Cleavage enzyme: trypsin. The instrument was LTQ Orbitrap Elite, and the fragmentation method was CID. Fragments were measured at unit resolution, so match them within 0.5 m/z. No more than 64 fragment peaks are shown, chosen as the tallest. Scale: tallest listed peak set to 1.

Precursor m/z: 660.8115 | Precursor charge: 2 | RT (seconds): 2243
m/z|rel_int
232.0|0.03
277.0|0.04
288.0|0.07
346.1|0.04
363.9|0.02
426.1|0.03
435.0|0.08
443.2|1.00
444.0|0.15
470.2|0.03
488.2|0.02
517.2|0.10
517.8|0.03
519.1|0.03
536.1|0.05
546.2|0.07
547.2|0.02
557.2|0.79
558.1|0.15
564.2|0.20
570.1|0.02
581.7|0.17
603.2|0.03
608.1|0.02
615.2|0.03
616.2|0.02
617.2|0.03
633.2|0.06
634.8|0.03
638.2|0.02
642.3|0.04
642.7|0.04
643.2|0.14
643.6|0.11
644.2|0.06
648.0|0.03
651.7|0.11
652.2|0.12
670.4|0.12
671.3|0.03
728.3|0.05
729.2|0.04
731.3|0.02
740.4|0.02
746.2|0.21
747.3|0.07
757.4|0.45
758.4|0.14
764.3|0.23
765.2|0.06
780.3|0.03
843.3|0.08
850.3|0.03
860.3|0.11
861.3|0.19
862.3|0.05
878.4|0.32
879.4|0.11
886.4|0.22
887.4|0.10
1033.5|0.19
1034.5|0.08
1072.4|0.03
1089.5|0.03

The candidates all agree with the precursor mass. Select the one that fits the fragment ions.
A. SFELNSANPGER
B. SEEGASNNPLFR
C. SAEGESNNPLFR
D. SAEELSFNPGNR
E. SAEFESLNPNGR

E (SAEFESLNPNGR). How many b and y ions match? 3 for A, 5 for B, 7 for C, 10 for D and 18 for E.

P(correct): 99%
What each peak is: 232.0 y2 | 288.0 b3 | 346.1 y3 | 426.1 y4-NH3 | 435.0 b4 | 443.2 y4 | 444.0 y4 iso1 | 517.2 y9++ | 536.1 a5 | 546.2 b5-H2O | 547.2 b5-H2O iso1 | 557.2 y5 | 558.1 y5 iso1 | 564.2 b5 | 581.7 y10++ | 617.2 y11++ | 633.2 b6-H2O | 651.7 p-H2O++ | 670.4 y6 | 671.3 y6 iso1 | 740.4 y7-NH3 | 746.2 b7-H2O | 747.3 b7-H2O iso1 | 757.4 y7 | 758.4 y7 iso1 | 764.3 b7 | 765.2 b7 iso1 | 860.3 b8-H2O | 861.3 b8-NH3 | 862.3 b8-NH3 iso1 | 878.4 b8 | 879.4 b8 iso1 | 886.4 y8 | 887.4 y8 iso1 | 1033.5 y9 | 1034.5 y9 iso1 | 1072.4 b10-NH3 | 1089.5 b10